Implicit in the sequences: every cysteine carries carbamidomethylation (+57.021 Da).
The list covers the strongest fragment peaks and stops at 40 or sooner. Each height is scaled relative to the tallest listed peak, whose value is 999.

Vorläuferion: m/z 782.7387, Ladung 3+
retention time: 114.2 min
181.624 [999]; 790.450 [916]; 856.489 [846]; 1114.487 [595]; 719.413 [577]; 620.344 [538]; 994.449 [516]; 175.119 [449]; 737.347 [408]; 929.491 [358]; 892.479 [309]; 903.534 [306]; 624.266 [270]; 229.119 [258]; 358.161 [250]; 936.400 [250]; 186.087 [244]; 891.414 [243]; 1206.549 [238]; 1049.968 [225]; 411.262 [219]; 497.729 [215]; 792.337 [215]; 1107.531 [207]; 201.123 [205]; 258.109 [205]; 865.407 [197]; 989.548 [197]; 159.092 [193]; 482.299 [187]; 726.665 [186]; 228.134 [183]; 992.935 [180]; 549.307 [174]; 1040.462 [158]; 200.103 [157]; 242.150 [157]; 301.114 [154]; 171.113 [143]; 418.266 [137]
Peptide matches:
* DLEVLTSSLPSLSLVEETEER 90%
Modified residues: none | Formula: C100H168N24O40 | Calculated mass: 2345.1850 Da | Precursor error: +4.0 ppm | Explained intensity: 13% | Cleavages seen: 5 of 20 | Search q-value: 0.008 | Measured neutral mass: 2345.194 Da | Order taken from the database: D1-L2, V4-L14, E16-E20
Identified fragments:
175.119: y1
201.123: a2
229.119: b2
358.161: b3
792.337: y6
891.414: y7
Probably mixed in: GQDMETEAHQNKLEEMINELAVAMTAVK (4+), giving b2 186.087, b3 301.114, y4 418.266, y5 549.307, y6 620.344, y7 719.413, y8 790.450, y9 903.534

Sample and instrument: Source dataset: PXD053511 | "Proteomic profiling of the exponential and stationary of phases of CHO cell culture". Organism of origin: Cricetulus griseus. Experimental condition: strain: CHO-K1GS (non-antibody producing); material: cell pellet; medium: CD FortiCHO with 4 mM L-glutamine; treatment: cycloheximide before harvest; dose: 100 µg/ml for 5 min; time: 96 h (exponential phase). Cleavage enzyme: trypsin. Instrument = Orbitrap Eclipse; fragmentation = HCD.